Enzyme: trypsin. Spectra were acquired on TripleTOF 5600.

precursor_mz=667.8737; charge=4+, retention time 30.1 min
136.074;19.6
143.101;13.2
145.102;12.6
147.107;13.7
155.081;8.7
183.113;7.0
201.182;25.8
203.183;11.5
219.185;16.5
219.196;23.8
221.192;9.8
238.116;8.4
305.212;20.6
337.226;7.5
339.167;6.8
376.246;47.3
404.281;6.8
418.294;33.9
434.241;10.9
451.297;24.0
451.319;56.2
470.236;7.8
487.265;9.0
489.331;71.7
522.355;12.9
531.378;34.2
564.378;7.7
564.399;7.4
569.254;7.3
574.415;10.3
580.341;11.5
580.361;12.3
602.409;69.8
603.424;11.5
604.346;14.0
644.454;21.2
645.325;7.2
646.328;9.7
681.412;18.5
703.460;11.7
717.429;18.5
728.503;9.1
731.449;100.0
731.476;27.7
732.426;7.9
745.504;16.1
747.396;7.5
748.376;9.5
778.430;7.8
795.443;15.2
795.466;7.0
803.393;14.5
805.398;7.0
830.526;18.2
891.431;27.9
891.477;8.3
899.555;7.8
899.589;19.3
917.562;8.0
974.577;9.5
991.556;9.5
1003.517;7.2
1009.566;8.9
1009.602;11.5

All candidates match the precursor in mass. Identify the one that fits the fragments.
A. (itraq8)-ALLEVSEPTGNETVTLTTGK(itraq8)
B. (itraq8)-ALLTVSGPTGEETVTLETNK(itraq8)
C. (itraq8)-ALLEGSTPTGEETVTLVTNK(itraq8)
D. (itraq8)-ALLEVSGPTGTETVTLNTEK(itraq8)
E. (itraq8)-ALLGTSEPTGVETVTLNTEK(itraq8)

The peptide is (itraq8)-ALLEVSGPTGTETVTLNTEK(itraq8) (D). b and y ions that find a matching peak: 7 for A, 7 for B, 5 for C, 12 for D and 8 for E.

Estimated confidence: 99%
Assigned peaks: 155.08 (int(GP)); 305.21 (whole tag); 376.25 (b_1); 451.32 (y_1); 489.33 (b_2); 574.42 (a_3); 580.36 (y_2); 602.41 (b_3); 681.41 (y_3); 703.46 (a_4); 731.45 (b_4); 778.43 (y_4-NH3); 795.44 (y_4); 830.53 (b_5); 899.56 (b_6-H2O); 917.56 (b_6); 974.58 (b_7); 991.56 (y_6-H2O); 1009.57 (y_6)
Likely co-fragmented peptide: (itraq8)-LIITPGPLSGTSAPTGGR (3+), giving 531.38 (b_2); 645.33 (y_7); 745.50 (b_4); 803.39 (y_9); 1003.52 (y_11)